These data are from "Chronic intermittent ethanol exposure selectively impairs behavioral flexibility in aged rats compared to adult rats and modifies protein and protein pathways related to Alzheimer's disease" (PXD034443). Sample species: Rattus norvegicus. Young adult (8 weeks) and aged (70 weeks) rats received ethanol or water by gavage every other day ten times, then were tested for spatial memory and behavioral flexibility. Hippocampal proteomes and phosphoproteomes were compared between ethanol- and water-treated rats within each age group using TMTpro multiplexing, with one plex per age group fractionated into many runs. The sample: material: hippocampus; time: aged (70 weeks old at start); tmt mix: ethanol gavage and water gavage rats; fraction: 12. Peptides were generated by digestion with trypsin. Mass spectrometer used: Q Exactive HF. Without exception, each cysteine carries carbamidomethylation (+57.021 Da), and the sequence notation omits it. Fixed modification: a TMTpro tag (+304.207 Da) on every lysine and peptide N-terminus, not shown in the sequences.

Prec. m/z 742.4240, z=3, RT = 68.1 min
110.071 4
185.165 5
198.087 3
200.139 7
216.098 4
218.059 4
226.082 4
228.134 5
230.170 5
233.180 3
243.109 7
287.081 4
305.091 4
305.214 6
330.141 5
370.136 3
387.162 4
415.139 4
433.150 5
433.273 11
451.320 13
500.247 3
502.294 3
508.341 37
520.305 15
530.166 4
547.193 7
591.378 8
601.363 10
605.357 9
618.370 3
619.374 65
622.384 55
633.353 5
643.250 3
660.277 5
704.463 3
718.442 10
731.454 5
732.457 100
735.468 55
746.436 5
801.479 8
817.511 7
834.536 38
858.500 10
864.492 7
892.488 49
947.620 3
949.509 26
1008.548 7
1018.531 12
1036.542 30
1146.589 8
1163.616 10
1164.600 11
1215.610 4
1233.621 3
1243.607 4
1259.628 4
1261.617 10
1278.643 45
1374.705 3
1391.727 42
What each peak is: b4 (732.457); b3 (619.374); y3 (622.384); y4 (735.468); b5 (892.488); b9 (1278.643); b10 (1391.727); y5 (834.536); y2 (508.341); b7 (1036.542); b6 (949.509); b2 (520.305); y1 (451.320); b7-18 (1018.531); b8 (1164.600); b1 (433.273); b3-18 (601.363); y4-17 (718.442); b9-17 (1261.617); y3-17 (605.357); b8-18 (1146.589); a3 (591.378); a5 (864.492); internal-QN (243.109); a7 (1008.548); y5-17 (817.511); internal-NI-28 (200.139); intact tag (305.214); internal-CGSQ (433.150); internal-NI (228.134); internal-SQN (330.141); internal-CGS (305.091); internal-CG (218.059); internal-GSQN (387.162); internal-CGS-18 (287.081); internal-SQ (216.098); y6 (947.620); a4 (704.463); internal-SQ-18 (198.087); b10-17 (1374.705); b2-18 (502.294)
Possible peptides:
#1 QSVLCGSQNIVLNGK - confident, 99%
Calculated mass: 2224.2495 Da; Cleavages seen: 14 of 14; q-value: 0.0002; Protein match: Dynactin subunit 5 (Dctn5, A0A8I6A5Z1); Position in protein: 25-39; Species: Rattus norvegicus; Residues whose order the peaks leave open: none